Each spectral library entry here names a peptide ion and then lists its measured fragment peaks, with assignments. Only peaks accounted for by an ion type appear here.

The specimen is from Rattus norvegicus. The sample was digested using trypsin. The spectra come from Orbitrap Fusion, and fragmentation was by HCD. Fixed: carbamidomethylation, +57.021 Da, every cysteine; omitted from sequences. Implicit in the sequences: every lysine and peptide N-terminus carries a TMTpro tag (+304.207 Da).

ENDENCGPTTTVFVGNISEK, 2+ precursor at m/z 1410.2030
305.214 42 cleaved tag
406.261 12 a1
434.257 44 b1
451.320 92 y1
548.300 20 b2
562.352 8 y2-18
580.362 44 y2
647.338 5 int. PTTTVF
663.326 79 b3
667.394 100 y3
762.468 5 y4-18
764.375 14 a4
780.478 29 y4
792.369 35 b4
878.416 6 a5
894.521 17 y5
906.411 36 b5
951.542 80 y6
1038.446 13 a6
1039.449 14 a6 13C
1050.609 25 y7
1066.441 26 b6
1123.462 25 b7
1197.678 27 y8
Match confidence: almost certain, 99%

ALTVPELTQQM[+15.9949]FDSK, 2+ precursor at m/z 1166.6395
227.103 9 int. PE
305.214 32 cleaved tag
340.187 5 int. PEL
348.257 17 a1
376.252 67 b1
451.320 35 y1
461.341 7 a2
489.336 50 b2
538.353 42 y2
562.388 6 a3
572.373 34 b3-18
590.383 100 b3
653.379 17 y3
661.457 21 a4
671.441 39 b4-18
689.452 65 b4
697.353 5 int. PELTQQ
800.448 14 y4
883.484 17 y5-64
915.546 13 b6
1011.543 14 y6-64
1028.630 7 b7
1129.676 6 b8
1134.640 9 p-64^2+
1139.609 5 y7-64
1240.647 7 y8-64
1579.829 23 y11-64
Match confidence: almost certain, 99%

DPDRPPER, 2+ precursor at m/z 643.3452
175.119 43 y1
327.688 14 y5^2+
369.188 15 int. PDR
394.714 5 b4^2+
420.241 100 b1
425.214 5 y7-17^2+
433.727 74 y7^2+
480.256 14 y4-18
481.240 8 y4-17
498.267 51 y4
556.289 9 b7^2+
632.321 26 b3
634.338 9 p-18^2+
634.832 27 p-17^2+
637.342 14 y5-17
654.368 31 y5
692.336 17 int. PDRPPE
788.420 5 b4
848.437 10 y7-18
849.421 26 y7-17
866.447 46 y7
Match confidence: highly likely, 85%

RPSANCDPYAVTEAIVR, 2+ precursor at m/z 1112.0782
158.092 3 y1-17
175.119 23 y1
257.161 5 y2-17
274.187 3 y2
302.135 3 int. TEA
305.214 2 cleaved tag
332.160 4 int. PYA
458.309 17 y4
461.316 18 b1
645.230 3 int. PSANCD
683.330 7 b9^2+
718.849 16 b10^2+
768.383 13 b11^2+
809.902 5 b12-18^2+
818.907 6 b12^2+
874.422 5 b13-18^2+
883.428 12 b13^2+
918.947 13 b14^2+
975.489 3 b15^2+
1088.511 11 b7-17
1101.596 3 y10-17
1103.075 5 p-18^2+
1103.566 26 p-17^2+
1105.537 86 b7
1118.620 100 y10
1762.844 8 y16
1765.851 3 b13
Match confidence: almost certain, 99%